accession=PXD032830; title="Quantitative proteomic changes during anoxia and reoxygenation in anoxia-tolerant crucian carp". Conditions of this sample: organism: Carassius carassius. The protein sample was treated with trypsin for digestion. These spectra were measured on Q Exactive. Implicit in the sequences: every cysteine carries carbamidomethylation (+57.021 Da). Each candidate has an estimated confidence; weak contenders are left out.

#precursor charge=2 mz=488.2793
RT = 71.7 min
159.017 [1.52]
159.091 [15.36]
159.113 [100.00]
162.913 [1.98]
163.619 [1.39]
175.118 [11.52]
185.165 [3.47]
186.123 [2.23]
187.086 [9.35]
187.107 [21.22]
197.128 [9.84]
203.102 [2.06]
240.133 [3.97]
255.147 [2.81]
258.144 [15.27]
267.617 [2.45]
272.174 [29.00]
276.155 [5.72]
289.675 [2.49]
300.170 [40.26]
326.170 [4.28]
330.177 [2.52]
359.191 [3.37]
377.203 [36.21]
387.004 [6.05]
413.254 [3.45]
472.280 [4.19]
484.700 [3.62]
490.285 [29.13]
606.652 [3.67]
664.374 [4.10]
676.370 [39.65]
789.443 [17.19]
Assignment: SVLWLTEK [near certain]
Mods: none
Elemental formula: C46H74N10O13
Calculated monoisotopic mass: 974.5437 Da
Precursor error: +0.4 ppm
Explained intensity: 83%
Bond coverage: 5 of 7
Interpreted peaks: 159.091 is Imm-W, 159.113 is a2, 187.107 is b2, 258.144 is y2-H2O, 272.174 is int. LW-CO, 276.155 is y2, 300.170 is int. LW, 330.177 is y5-NH3 2+, 359.191 is y3-H2O, 377.203 is y3, 413.254 is int. LWL, 472.280 is y4-H2O, 490.285 is y4, 676.370 is y5, 789.443 is y6